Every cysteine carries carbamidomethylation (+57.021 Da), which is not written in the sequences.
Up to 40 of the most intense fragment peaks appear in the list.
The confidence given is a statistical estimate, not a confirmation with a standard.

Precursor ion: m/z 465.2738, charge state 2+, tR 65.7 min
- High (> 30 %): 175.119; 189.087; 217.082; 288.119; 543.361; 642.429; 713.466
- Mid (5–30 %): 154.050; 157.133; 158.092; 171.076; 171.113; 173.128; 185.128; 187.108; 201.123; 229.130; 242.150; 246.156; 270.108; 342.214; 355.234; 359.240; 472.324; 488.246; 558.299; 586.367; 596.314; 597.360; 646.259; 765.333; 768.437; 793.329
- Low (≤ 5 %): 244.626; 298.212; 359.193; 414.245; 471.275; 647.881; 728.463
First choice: SEAVAILAR 0.99
Molecular formula: C40H72N12O13
Error: -1.2 ppm
Explained intensity: 76%
Source protein: Cupin type-2 domain-containing protein (SPO1784, Q5LSI4)
Stretches of unproven order: S1-E2
Peak identities:
| m/z | ion |
|---|---|
| 175.12 | y1 |
| 246.16 | y2 |
| 359.24 | y3 |
| 472.32 | y4 |
| 543.36 | y5 |
| 642.43 | y6 |
| 713.47 | y7 |
| 217.08 | b2 |
| 288.12 | b3 |
| 158.09 | y1-NH3 |
| 229.13 | y2-NH3 |
| 342.21 | y3-NH3 |
| 270.11 | b3-H2O |
| 189.09 | a2 |
| 157.13 | int(AI-CO) |
| 171.11 | int(AV) |
| 185.13 | int(AI) |
| 242.15 | int(AVA) |
| 298.21 | int(AIL) |
| 355.23 | int(AVAI) |

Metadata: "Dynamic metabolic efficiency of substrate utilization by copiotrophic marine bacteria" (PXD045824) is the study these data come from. Species in the dataset: Alteromonas macleodii and Ruegeria pomeroyi DSS-3. Recorded for this sample: strain: DSS-3; material: cells; medium: acetate. enzyme=trypsin. Mass spectrometer used: Orbitrap Fusion.